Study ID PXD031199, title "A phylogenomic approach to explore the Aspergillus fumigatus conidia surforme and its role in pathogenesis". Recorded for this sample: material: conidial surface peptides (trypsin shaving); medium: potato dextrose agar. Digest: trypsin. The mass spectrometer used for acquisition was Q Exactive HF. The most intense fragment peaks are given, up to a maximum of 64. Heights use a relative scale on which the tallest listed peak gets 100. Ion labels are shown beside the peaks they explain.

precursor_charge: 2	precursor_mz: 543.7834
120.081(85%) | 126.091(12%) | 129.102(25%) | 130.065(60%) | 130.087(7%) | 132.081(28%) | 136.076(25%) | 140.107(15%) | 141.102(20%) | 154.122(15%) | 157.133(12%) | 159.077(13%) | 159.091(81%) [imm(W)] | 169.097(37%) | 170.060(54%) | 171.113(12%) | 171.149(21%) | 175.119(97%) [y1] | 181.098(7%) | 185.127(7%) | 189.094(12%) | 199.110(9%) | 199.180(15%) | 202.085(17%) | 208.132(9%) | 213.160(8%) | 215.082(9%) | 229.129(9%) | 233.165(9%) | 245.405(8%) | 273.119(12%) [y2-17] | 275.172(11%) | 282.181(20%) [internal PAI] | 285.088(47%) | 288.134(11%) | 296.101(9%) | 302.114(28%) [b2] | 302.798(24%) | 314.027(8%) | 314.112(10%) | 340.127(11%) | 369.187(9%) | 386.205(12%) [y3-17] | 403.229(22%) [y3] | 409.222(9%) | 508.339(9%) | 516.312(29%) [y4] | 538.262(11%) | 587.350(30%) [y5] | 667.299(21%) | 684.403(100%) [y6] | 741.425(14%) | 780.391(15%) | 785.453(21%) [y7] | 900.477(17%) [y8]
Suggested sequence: WDTPAIIDR
Confidence in the match: 99%
Modified residues: none
Formula: C49H75N13O15
Calculated monoisotopic mass: 1085.5506 Da
Error: +1.6 ppm
Explained intensity: 37%
Bond coverage: 7 of 8
Termini: one end was not made by the enzyme
Stretches of unproven order: I7-D8